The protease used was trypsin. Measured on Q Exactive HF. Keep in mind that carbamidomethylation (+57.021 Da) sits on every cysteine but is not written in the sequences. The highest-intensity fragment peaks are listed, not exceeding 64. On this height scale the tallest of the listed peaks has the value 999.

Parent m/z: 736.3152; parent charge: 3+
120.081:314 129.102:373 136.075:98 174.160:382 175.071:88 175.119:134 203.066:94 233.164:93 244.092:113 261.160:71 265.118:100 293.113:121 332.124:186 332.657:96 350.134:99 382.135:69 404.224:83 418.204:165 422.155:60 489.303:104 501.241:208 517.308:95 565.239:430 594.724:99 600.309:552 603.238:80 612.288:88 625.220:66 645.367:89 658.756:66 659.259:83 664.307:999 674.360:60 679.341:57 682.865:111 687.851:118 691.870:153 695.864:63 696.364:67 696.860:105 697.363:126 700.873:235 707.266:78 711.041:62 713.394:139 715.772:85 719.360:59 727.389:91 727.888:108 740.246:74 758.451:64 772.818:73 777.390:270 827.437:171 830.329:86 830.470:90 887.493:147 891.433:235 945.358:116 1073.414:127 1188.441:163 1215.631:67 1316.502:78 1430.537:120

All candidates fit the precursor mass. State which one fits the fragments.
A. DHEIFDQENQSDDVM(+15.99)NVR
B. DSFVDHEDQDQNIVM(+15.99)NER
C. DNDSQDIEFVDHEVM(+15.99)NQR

Answer: B, DSFVDHEDQDQNIVM(+15.99)NER.

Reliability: 99%
Peak assignments: imm(F) at 120.081 | a2 at 175.071 | y1 at 175.119 | b2 at 203.066 | int. DQ at 244.092 | b3-H2O at 332.124 | y5^2+ at 332.657 | b3 at 350.134 | int. DHE at 382.135 | y3 at 418.204 | y8-H2O^2+ at 501.241 | y4 at 565.239 | b10^2+ at 594.724 | y5-CH4SO at 600.309 | b11^2+ at 658.756 | b11^2+ 13C at 659.259 | y5 at 664.307 | b12-NH3^2+ at 707.266 | y6-CH4SO at 713.394 | b12^2+ at 715.772 | y6 at 777.390 | y7-CH4SO at 827.437 | b7 at 830.329 | y7 at 891.433 | b8 at 945.358 | b9 at 1073.414 | b10 at 1188.441 | b11 at 1316.502 | b12 at 1430.537